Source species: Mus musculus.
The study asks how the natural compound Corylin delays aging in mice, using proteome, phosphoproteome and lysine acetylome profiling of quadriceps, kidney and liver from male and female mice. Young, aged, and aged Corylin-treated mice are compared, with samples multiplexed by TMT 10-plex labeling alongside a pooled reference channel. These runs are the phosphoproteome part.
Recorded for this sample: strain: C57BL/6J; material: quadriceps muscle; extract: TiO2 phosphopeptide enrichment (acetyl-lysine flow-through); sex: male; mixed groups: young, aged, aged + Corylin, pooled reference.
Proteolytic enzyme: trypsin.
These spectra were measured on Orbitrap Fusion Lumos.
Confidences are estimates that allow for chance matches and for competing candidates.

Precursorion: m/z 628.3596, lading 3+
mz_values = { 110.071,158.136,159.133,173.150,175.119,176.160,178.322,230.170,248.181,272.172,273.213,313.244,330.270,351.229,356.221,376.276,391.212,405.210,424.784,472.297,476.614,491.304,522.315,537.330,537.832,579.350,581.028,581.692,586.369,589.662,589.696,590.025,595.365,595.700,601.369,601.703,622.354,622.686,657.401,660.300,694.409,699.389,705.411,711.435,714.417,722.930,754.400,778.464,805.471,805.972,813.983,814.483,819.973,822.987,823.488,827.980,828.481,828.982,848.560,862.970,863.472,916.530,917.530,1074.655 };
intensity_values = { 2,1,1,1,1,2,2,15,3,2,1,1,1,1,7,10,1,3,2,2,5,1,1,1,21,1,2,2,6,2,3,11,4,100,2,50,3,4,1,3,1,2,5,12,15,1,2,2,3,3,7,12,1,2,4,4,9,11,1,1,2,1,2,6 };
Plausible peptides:
  (tmt)-LERT(ph)PEK(tmt)DK(tmt) (99%)
Theoretical neutral mass: 1882.0534 Da
Bonds covered: 5 of 8
Organism: Mus musculus
Order taken from the database: L1-E2, R3-T4, P5-E6
Labelled peaks: y1 +K(tmt) = 376.276, y2 +D = 491.304, y3 +K(tmt) = 848.560, y3 2+ = 424.784, y5 +PE = 1074.655, y5 2+ = 537.832, b2 +(tmt)-LE = 472.297, b4 2+ +RT(ph) = 405.210, b8 2+ = 754.400, y6-H3PO4 2+ = 579.350, y7-H3PO4 2+ = 657.401, b4-H3PO4 = 711.435, b4-H3PO4 2+ = 356.221, b8-H3PO4 2+ = 705.411, precursor-H3PO4 3+ = 595.700, precursor-H2O 3+ = 622.354, precursor-NH3 3+ = 622.686, PEK(tmt)D internal = 699.389, whole tag = 230.170